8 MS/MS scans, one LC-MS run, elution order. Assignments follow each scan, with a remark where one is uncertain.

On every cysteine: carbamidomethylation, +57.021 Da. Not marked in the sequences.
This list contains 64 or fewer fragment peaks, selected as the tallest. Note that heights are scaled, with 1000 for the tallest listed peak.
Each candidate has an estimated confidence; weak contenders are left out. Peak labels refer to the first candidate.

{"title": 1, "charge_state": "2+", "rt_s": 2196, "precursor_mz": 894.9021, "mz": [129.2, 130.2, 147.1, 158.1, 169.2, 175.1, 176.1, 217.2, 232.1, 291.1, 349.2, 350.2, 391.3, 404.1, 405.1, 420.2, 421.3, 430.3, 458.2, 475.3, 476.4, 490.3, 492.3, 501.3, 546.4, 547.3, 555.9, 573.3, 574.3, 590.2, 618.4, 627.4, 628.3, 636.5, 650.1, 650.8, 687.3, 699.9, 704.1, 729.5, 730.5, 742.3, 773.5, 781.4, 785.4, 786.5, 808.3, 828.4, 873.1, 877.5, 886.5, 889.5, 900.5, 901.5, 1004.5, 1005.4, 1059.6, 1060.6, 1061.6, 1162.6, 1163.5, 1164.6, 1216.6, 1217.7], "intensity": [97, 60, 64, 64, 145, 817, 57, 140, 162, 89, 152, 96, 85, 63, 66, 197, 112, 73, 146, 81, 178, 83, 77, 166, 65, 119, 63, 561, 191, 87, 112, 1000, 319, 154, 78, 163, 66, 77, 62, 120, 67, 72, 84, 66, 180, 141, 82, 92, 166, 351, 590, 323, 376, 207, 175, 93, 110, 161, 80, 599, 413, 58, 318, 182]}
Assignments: 175.1 [y1] | 391.3 [y3] | 490.3 [y4] | 627.4 [y5] | 742.3 [y6] | 889.5 [y7] | 1004.5 [y8] | 1216.6 [y10] | 458.2 [b4] | 573.3 [b5] | 785.4 [b7] | 900.5 [b8] | 1162.6 [b10] | 699.9 [b12++] | 158.1 [y1-NH3] | 217.2 [a2] | 430.3 [a4] | 574.3 [b5 isotope] | 628.3 [y5 isotope] | 901.5 [b8 isotope] | 1005.4 [y8 isotope] | 1163.5 [b10 isotope] | 1217.7 [y10 isotope]
Likeliest peptide: LMGRDPDDFDHVTDR
Estimated confidence: almost certain, 99%

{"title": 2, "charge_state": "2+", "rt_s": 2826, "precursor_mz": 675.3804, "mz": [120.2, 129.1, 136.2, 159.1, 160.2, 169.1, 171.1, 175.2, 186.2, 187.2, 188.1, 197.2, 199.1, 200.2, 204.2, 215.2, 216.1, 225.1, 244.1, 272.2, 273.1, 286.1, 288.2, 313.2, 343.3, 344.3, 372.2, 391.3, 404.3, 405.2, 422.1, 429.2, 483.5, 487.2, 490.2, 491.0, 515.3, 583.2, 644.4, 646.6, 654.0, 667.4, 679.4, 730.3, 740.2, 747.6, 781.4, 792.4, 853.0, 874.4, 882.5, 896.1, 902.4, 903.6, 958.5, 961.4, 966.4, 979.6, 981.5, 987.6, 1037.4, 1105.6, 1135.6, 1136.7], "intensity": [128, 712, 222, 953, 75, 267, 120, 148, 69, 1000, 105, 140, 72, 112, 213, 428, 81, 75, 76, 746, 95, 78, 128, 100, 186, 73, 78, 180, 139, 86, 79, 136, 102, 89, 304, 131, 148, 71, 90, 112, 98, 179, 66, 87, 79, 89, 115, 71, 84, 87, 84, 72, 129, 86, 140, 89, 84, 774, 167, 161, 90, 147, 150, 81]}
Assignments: 175.2 [y1] | 515.3 [y5] | 644.4 [y6] | 781.4 [y7] | 391.3 [y7++] | 882.5 [y8] | 979.6 [y9] | 490.2 [y9++] | 1135.6 [y11] | 215.2 [b2] | 272.2 [b3] | 197.2 [b2-H2O] | 187.2 [a2] | 244.1 [a3] | 343.3 [a4] | 1136.7 [y11 isotope]
Likeliest peptide: TLGVPTHELLGGR
Estimated confidence: almost certain, 99%

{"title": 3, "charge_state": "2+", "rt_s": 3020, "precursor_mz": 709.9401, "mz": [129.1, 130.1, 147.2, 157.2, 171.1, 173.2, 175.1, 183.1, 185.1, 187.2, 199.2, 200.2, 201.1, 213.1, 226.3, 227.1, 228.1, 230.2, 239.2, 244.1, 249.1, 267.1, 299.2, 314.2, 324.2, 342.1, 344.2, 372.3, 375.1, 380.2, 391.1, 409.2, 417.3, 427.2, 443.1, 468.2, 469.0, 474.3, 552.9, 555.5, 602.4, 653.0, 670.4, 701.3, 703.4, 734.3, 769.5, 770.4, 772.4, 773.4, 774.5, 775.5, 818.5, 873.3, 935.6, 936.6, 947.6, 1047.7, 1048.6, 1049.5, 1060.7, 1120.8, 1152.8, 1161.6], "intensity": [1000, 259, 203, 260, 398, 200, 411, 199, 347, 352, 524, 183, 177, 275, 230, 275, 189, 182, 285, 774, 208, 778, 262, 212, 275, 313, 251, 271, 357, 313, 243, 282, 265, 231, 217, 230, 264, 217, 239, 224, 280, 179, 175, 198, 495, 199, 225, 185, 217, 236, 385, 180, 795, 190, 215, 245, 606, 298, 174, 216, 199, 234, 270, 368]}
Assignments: 147.2 [y1] | 244.1 [y2] | 372.3 [y3] | 1152.8 [y10] | 267.1 [b2] | 380.2 [b3] | 734.3 [b6] | 1047.7 [b9] | 129.1 [y1-H2O] | 226.3 [y2-H2O] | 227.1 [y2-NH3] | 249.1 [b2-H2O] | 239.2 [a2] | 1048.6 [b9 isotope]
Likeliest peptide: HEILQLSLLKPK
Estimated confidence: almost certain, 99%

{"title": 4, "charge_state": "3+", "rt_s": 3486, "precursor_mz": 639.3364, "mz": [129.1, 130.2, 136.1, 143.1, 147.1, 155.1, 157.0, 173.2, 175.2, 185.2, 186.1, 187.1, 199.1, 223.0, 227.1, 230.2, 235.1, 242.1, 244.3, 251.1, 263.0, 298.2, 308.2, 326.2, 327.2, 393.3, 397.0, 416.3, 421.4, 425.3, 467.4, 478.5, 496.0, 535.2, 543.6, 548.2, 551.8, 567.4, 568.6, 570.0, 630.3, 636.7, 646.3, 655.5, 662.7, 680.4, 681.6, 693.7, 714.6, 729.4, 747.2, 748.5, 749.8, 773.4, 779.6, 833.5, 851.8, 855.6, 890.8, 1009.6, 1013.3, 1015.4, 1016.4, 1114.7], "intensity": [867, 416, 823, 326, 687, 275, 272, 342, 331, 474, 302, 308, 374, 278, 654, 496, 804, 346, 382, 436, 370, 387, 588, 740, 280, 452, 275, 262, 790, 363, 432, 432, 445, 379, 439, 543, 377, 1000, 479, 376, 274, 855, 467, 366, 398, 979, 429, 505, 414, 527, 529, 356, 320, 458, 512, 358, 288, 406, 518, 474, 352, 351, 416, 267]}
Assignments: 147.1 [y1] | 397.0 [y3] | 567.4 [y5] | 680.4 [y6] | 779.6 [y7] | 747.2 [b6] | 129.1 [y1-H2O] | 242.1 [y2-H2O or b2-H2O] | 568.6 [y5 isotope] | 681.6 [y6 isotope]
Likeliest peptide: KMTEEQFDQVIAVHLK
Estimated confidence: almost certain, 99%

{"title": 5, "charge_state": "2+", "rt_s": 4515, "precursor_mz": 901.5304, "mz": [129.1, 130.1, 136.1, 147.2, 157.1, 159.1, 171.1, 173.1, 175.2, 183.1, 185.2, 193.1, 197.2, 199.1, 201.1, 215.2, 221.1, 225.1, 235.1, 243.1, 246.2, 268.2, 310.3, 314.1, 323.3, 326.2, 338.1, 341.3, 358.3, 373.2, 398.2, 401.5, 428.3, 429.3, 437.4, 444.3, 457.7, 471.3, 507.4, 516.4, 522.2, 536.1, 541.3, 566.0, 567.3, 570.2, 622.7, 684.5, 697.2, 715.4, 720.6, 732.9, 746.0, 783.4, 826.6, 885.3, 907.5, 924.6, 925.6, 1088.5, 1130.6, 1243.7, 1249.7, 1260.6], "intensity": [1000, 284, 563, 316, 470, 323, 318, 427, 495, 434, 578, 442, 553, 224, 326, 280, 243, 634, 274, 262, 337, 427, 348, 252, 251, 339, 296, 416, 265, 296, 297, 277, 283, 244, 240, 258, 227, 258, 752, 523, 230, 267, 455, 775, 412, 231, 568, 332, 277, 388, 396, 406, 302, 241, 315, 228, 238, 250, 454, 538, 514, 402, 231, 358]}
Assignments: 147.2 [y1] | 246.2 [y2] | 732.9 [y14++] | 225.1 [b2] | 338.1 [b3] | 516.4 [b10++] | 1130.6 [b11] | 566.0 [b11++] | 1243.7 [b12] | 129.1 [y1-H2O] | 428.3 [y4-H2O] | 197.2 [a2] | 310.3 [a3]
Likeliest peptide: HSLHALADSVVLLTVVK
Estimated confidence: highly likely, 90%

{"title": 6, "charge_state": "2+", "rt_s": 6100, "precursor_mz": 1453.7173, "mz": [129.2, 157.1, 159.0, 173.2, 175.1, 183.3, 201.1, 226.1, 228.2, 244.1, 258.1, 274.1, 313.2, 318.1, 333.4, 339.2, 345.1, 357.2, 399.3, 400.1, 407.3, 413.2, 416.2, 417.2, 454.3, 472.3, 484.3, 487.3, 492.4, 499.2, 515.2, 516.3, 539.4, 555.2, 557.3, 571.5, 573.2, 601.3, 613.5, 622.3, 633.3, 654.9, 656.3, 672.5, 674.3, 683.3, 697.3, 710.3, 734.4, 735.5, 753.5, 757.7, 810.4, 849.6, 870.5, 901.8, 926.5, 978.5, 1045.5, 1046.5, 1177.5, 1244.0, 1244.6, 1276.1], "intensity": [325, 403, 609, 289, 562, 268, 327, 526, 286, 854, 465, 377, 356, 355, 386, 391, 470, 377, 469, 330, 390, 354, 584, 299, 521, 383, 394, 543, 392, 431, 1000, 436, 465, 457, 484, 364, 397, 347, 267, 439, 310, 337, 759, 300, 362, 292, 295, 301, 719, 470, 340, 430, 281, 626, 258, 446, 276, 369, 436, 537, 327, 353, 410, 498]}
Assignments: 175.1 [y1] | 274.1 [y2] | 345.1 [y3] | 492.4 [y4] | 734.4 [y6] | 978.5 [y8] | 157.1 [b2] | 244.1 [b3] | 357.2 [b4] | 454.3 [b5] | 226.1 [b3-H2O] | 339.2 [b4-H2O] | 129.2 [a2]
Likeliest peptide: GVSLPGM[Oxidation]NVSVPAMSEKDIEDLEFAVR
Estimated confidence: about even, 60%
Close rivals: GVSLPGMNVSVPAM[Oxidation]SEKDIEDLEFAVR, less likely, 30%

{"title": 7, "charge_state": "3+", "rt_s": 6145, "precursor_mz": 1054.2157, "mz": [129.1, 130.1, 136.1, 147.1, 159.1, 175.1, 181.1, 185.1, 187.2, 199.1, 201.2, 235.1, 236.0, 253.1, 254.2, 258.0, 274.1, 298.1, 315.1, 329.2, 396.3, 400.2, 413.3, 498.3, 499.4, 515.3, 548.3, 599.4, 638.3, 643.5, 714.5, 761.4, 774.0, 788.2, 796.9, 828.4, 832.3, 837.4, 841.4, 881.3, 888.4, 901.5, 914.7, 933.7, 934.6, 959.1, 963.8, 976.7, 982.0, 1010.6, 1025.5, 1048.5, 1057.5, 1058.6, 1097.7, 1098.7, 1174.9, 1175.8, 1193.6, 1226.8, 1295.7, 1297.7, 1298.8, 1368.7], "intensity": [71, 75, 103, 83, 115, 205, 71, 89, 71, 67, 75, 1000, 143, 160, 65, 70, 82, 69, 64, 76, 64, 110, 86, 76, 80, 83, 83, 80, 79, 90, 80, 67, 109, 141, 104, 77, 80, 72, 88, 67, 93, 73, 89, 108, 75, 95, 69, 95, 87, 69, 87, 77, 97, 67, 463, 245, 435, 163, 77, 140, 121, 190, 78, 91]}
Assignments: 175.1 [y1] | 329.2 [y3] | 1097.7 [y11] | 1226.8 [y12] | 1297.7 [y13] | 1368.7 [y14] | 982.0 [y20++] | 1010.6 [y21++] | 235.1 [b2] | 643.5 [b13++] | 796.9 [b16++] | 837.4 [b17-H2O++] | 959.1 [b20-H2O++] | 888.4 [b18-H2O++ or b18-NH3++] | 159.1 [immonium W] | 1098.7 [y11 isotope] | 1298.8 [y13 isotope]
Likeliest peptide: HPTTGGVFASWGSLGHVTAAEPGALIGFLGPR
Estimated confidence: highly likely, 90%

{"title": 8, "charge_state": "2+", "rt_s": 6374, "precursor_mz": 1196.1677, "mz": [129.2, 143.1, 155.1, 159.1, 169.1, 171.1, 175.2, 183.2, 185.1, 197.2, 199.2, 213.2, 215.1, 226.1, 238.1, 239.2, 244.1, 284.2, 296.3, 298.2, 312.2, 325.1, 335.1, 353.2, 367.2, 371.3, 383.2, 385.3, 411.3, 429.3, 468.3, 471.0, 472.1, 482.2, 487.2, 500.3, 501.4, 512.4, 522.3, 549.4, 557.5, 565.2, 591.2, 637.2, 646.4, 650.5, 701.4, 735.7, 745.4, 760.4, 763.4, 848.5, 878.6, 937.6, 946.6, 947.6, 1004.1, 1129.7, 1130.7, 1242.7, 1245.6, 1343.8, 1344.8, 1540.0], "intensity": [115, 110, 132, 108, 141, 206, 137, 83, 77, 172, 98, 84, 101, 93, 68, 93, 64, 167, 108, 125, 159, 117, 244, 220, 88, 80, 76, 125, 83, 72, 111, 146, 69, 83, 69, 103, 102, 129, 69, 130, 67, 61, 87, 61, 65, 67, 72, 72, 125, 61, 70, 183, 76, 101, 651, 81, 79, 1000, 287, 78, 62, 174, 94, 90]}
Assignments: 175.2 [y1] | 501.4 [y4] | 701.4 [y6] | 848.5 [y7] | 1129.7 [y10] | 1242.7 [y11] | 1343.8 [y12] | 1540.0 [y14] | 946.6 [y18++] | 1004.1 [y19++] | 171.1 [b2] | 284.2 [b3] | 385.3 [b4] | 500.3 [b5] | 937.6 [y18-H2O++] | 367.2 [b4-H2O] | 482.2 [b5-H2O] | 143.1 [a2] | 1130.7 [y10 isotope] | 1344.8 [y12 isotope]
Likeliest peptide: AVLTDPGPTPVTIPALFAEQVVR
Estimated confidence: almost certain, 99%

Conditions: Derived from Mycolicibacterium smegmatis. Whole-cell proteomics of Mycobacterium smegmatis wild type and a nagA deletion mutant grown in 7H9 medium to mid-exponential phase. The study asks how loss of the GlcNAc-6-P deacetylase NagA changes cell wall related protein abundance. Cells grown in 7H9 to OD600 0.8, lysed by lysozyme, bead-beating and sonication; proteins run briefly on SDS-PAGE, in-gel trypsin digestion; nanoLC on Orbitrap Fusion, HCD, label-free. Sample details: material: whole cells; medium: Middlebrook 7H9; time: mid-exponential phase (OD600 0.8); genotype: wild type. The peptides result from digestion with trypsin. The spectra were recorded on Orbitrap Fusion. Fragment masses are of low resolution, good to about 0.5 m/z.